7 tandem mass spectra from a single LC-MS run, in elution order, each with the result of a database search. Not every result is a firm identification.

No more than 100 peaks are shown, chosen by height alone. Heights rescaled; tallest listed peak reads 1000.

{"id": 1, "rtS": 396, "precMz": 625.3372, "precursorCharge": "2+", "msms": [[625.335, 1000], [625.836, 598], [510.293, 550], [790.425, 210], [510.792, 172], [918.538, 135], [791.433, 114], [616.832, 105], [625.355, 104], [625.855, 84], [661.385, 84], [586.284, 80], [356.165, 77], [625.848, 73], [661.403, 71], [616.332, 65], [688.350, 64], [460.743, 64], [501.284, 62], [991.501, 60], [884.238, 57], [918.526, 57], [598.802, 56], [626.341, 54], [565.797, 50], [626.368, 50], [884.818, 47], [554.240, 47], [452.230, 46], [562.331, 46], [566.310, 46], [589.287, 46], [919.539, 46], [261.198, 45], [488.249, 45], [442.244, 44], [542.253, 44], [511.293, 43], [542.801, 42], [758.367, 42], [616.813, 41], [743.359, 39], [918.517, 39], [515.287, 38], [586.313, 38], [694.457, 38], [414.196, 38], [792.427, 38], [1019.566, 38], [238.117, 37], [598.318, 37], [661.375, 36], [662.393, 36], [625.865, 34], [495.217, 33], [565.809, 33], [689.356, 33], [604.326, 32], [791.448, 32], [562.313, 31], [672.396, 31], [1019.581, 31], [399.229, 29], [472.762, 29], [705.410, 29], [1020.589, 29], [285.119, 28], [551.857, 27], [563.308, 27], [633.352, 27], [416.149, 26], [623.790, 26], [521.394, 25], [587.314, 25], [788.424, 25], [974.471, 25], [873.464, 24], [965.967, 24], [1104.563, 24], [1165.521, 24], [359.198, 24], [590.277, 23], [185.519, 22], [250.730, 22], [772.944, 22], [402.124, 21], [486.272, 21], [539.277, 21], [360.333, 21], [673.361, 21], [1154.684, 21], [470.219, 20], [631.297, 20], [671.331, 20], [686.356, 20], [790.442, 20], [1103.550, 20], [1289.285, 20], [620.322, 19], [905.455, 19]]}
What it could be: {"TETKEVQSSLK": "90%"}
Precursor mass error: +3.0 ppm
Protein: C-C motif chemokine 9 (Ccl9, P51670)
Residues: 27-37
Protein's organism: Mus musculus
Precursor neutral mass: 1248.660 Da
Assigned peaks: b8^2 = 452.230; y9-H2O^2 = 501.284; y9^2 = 510.293; y9^2 isotope = 510.792; y9^2 2nd isotope = 511.293; y5 = 562.313; y10-H2O^2 = 565.809; b5 = 589.287; p-H2O^2 = 616.332; p-NH3^2 = 616.813; p^2 = 625.335; p^2 isotope = 625.836; y6 = 661.385; y6 isotope = 662.393; b6-NH3 = 671.331; b6 = 688.350; b6 isotope = 689.356; y7 = 790.425; y7 isotope = 791.433; y8 = 918.526; y9 = 1019.566; b10 = 1103.550; b10 isotope = 1104.563

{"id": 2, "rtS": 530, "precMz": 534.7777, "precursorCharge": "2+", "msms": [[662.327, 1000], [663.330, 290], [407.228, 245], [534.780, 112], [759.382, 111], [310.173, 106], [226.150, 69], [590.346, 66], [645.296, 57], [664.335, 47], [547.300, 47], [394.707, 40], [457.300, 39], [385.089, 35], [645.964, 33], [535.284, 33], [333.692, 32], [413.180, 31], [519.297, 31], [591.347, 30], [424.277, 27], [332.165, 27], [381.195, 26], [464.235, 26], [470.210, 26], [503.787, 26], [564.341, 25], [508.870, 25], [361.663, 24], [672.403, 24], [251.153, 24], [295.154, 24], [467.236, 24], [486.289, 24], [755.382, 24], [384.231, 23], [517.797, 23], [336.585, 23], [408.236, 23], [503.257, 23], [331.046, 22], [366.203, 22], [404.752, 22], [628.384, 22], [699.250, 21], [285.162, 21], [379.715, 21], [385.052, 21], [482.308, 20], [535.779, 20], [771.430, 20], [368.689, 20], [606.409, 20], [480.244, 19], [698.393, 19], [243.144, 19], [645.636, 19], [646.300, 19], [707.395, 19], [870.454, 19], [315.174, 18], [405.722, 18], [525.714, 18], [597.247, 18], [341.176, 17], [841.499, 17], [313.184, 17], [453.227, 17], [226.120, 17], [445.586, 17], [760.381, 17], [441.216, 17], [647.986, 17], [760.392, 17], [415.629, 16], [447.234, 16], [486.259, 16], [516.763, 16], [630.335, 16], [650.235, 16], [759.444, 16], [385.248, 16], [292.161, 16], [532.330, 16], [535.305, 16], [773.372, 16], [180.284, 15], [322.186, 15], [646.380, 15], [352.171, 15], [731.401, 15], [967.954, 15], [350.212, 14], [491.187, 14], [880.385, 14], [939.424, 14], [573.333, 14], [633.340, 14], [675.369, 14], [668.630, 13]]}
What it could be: {"RQVYDPKY": "85%"}
Precursor mass error: +0.8 ppm
Precursor neutral mass: 1067.541 Da
Assigned peaks: b2 = 285.162; y2 = 310.173; b3 = 384.231; y3 = 407.228; p^2 = 534.780; p^2 isotope = 535.284; b4 = 547.300; b5-NH3 = 645.296; b5-NH3 isotope = 646.300; b5 = 662.327; b5 isotope = 663.330; b5 2nd isotope = 664.335; b6 = 759.382; b6 isotope = 760.381; b6 isotope = 760.392; b7-NH3 = 870.454

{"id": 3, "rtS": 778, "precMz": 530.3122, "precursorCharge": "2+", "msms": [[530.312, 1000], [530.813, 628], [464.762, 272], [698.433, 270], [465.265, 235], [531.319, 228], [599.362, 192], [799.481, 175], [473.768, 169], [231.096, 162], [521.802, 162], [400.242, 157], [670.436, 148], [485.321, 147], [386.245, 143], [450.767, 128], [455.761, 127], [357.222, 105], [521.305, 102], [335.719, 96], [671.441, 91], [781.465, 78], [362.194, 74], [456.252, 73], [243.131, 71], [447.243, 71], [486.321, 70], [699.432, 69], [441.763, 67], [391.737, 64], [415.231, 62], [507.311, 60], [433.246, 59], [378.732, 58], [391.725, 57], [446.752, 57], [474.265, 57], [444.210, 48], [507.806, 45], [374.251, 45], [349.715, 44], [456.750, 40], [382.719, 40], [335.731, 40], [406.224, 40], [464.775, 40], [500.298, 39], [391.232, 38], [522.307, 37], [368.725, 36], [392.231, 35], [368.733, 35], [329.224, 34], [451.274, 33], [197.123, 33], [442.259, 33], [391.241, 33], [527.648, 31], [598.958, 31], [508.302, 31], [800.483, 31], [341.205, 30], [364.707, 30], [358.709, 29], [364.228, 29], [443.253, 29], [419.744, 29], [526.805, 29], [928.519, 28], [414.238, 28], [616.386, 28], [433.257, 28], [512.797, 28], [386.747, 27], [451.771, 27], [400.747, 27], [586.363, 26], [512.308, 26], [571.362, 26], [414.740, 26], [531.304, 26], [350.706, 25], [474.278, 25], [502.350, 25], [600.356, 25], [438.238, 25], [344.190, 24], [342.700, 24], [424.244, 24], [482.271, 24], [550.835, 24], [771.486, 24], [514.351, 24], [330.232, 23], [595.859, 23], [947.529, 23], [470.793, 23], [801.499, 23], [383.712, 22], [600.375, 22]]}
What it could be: {"RSIKNVTEL": "85%"}
Precursor mass error: +1.4 ppm
Protein: Replication termination factor 2 (Rtf2, Q99K95)
Residues: 83-91
Protein's organism: Mus musculus
Precursor neutral mass: 1058.610 Da
Assigned peaks: internal TE = 231.096; y2-H2O = 243.131; a3 = 329.224; b6-NH3^2 = 341.205; b6^2 = 349.715; b3 = 357.222; y3 = 362.194; b7-H2O^2 = 391.241; b7-NH3^2 = 391.725; b7-NH3^2 isotope = 392.231; b7^2 = 400.242; b7^2 isotope = 400.747; y4-H2O = 443.253; internal NVTE = 444.210; b8-H2O^2 = 455.761; b8-NH3^2 = 456.252; b8-NH3^2 isotope = 456.750; b8^2 = 464.762; b8^2 isotope = 465.265; b4 = 485.321; b4 isotope = 486.321; p-H2O^2 = 521.305; p-NH3^2 = 521.802; p-NH3^2 isotope = 522.307; p^2 = 530.312; p^2 isotope = 530.813; p^2 2nd isotope = 531.319; b5 = 599.362; a6 = 670.436; a6 isotope = 671.441; b6 = 698.433; b6 isotope = 699.432; a7 = 771.486; b7-H2O = 781.465; b7 = 799.481; b7 isotope = 800.483; b8 = 928.519

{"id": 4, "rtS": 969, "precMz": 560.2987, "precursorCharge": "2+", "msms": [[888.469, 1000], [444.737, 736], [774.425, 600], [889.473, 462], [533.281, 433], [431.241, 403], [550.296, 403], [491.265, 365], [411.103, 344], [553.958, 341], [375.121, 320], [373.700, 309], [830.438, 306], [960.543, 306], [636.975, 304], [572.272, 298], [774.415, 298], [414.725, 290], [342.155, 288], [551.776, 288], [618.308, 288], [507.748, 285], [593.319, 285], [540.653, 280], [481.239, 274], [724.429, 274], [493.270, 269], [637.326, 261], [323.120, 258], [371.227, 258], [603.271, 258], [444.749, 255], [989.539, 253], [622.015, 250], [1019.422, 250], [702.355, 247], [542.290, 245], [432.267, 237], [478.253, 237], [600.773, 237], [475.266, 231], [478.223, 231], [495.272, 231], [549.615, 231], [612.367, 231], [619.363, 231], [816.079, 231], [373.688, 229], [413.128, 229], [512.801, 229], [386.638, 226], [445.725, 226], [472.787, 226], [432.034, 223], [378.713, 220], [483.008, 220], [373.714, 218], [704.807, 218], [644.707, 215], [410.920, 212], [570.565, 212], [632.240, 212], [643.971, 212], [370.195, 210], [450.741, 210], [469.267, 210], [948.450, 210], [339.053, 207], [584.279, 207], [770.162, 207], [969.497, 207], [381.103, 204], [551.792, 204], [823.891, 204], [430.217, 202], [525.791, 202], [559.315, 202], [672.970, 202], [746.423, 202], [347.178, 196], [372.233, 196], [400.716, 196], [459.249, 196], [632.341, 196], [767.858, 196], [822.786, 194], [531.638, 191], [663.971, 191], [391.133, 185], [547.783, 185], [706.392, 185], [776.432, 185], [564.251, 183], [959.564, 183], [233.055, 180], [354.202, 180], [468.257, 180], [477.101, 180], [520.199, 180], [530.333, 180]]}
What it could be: {"AAFSRQLNVN": "60%"}
Precursor neutral mass: 1118.583 Da
Assigned peaks: b7-H2O^2 = 378.713; b8^2 = 444.737; y4 = 459.249; b5 = 533.281; p-NH3^2 = 551.792; a7 = 746.423; b7 = 774.425; y7 = 830.438; b8 = 888.469; b8 isotope = 889.473

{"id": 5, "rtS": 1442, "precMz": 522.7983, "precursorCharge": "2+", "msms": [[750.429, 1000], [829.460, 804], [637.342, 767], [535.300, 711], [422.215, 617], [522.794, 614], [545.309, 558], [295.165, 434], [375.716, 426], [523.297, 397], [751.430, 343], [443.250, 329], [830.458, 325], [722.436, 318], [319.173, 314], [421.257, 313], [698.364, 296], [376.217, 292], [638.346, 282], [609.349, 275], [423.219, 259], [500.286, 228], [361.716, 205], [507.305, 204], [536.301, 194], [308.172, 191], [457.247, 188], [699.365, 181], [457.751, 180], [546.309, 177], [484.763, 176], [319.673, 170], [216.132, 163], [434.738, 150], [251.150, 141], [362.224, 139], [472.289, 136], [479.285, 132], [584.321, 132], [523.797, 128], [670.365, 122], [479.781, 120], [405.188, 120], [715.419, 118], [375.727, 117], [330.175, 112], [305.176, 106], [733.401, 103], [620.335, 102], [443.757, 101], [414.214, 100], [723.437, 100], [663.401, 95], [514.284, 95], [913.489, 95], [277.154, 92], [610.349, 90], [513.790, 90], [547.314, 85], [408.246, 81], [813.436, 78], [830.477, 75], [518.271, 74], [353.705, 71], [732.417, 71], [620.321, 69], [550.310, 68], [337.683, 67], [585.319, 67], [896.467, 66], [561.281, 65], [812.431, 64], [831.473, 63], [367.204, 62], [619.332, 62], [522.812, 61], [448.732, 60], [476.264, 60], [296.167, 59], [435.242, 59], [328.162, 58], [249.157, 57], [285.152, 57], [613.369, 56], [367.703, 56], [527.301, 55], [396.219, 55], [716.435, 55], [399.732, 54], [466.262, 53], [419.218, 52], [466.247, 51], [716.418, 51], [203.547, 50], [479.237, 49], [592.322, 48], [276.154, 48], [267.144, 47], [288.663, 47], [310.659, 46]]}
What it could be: {"SKNGIHLYL": "99%"}
Precursor mass error: +5.4 ppm
Protein: Cytochrome P450 4B1 (Cyp4b1, Q64462)
Residues: 494-502
Protein's organism: Mus musculus
Precursor neutral mass: 1043.582 Da
Assigned peaks: b2 = 216.132; internal IH = 251.150; y2-H2O = 277.154; y2 = 295.165; y2 isotope = 296.167; internal GIH = 308.172; b6-NH3^2 = 310.659; b6^2 = 319.173; b6^2 isotope = 319.673; b3 = 330.175; b7-NH3^2 = 367.204; b7-NH3^2 isotope = 367.703; b7^2 = 375.716; b7^2 isotope = 376.217; y3 = 408.246; internal HLY = 414.214; internal GIHL = 421.257; internal NGIH = 422.215; internal NGIH isotope = 423.219; b8-NH3^2 = 448.732; b8^2 = 457.247; b8^2 isotope = 457.751; a5 = 472.289; y8^2 = 479.285; b5 = 500.286; p-H2O^2 = 513.790; p-NH3^2 = 514.284; p^2 = 522.794; p^2 isotope = 523.297; p^2 2nd isotope = 523.797; y4-H2O = 527.301; y4 = 545.309; y4 isotope = 546.309; y4 2nd isotope = 547.314; a6 = 609.349; a6 isotope = 610.349; b6-H2O = 619.332; b6-NH3 = 620.321; b6 = 637.342; b6 isotope = 638.346; y6 = 715.419; y6 isotope = 716.418; b7-H2O = 732.417; b7-NH3 = 733.401; b7 = 750.429; b7 isotope = 751.430; y7-NH3 = 812.431; y7 = 829.460; y7 isotope = 830.458; b8-NH3 = 896.467; b8 = 913.489

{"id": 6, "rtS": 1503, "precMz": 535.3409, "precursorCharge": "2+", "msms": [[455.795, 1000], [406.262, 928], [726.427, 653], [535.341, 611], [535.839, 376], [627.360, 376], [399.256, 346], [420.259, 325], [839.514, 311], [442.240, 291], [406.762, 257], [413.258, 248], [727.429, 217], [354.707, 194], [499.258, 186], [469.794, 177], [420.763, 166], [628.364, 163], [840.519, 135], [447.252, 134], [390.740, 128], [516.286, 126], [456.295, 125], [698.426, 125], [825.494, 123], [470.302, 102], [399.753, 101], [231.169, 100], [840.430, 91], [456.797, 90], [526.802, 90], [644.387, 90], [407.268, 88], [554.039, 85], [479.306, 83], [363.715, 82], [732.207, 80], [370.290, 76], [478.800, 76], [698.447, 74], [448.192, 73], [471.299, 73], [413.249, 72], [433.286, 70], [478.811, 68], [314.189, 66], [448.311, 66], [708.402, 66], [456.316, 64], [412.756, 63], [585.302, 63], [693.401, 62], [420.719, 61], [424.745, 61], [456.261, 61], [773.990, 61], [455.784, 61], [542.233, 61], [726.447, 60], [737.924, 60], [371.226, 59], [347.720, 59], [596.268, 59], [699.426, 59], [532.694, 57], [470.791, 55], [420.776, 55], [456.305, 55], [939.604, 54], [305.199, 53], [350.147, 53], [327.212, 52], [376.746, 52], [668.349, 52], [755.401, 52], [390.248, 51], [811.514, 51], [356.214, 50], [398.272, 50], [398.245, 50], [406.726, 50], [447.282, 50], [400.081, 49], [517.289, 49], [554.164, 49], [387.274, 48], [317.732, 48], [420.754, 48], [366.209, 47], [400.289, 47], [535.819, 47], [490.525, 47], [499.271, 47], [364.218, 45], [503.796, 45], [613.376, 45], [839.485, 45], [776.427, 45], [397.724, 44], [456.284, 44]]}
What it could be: {"GRLDGKVIVL": "95%"}
Precursor mass error: +1.6 ppm
Protein: Dehydrogenase/reductase SDR family member 6 (Bdh2, Q8JZV9)
Residues: 2-11
Protein's organism: Mus musculus
Precursor neutral mass: 1068.667 Da
Assigned peaks: y2 = 231.169; b3 = 327.212; b7-H2O^2 = 354.707; b7^2 = 363.715; b7^2 isotope = 364.218; b8^2 = 420.259; b8^2 isotope = 420.763; b4 = 442.240; b9^2 = 469.794; b5 = 499.258; p^2 = 535.341; p^2 isotope = 535.839; b6 = 627.360; b6 isotope = 628.364; a7 = 698.426; a7 isotope = 699.426; b7-H2O = 708.402; b7 = 726.427; y7-NH3 = 726.447; b7 isotope = 727.429; a8 = 811.514; b8 = 839.514; b8 isotope = 840.519

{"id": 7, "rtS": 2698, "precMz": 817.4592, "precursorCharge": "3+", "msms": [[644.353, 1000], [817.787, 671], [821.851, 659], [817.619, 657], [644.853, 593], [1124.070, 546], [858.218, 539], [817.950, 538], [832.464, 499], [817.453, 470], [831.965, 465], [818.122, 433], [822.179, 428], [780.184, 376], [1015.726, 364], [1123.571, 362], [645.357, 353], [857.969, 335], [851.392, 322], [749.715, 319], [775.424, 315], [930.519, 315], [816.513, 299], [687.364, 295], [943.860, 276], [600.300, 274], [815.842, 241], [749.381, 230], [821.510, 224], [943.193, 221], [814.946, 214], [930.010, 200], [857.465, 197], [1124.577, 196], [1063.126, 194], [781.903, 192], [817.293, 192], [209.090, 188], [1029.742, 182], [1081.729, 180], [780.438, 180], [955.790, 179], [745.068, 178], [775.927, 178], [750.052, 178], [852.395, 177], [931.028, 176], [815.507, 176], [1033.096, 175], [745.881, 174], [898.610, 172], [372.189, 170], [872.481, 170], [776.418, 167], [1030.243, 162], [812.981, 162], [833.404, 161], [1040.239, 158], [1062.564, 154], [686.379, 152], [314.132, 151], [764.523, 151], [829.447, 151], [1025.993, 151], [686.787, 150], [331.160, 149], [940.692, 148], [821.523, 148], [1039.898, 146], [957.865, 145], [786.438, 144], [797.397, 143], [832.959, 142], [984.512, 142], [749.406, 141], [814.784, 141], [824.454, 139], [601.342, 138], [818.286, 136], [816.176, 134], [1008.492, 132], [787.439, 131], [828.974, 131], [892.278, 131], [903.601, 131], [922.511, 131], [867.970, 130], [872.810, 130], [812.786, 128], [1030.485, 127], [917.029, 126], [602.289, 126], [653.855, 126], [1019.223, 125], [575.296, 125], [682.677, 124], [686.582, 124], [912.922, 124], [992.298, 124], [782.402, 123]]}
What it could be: no confident match
Precursor neutral mass: 2449.356 Da

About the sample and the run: Sample: Mus musculus. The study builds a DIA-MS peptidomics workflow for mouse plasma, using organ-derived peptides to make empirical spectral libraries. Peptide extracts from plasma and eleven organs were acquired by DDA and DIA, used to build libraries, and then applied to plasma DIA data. Protease: none. Measurements were performed with timsTOF HT as the instrument.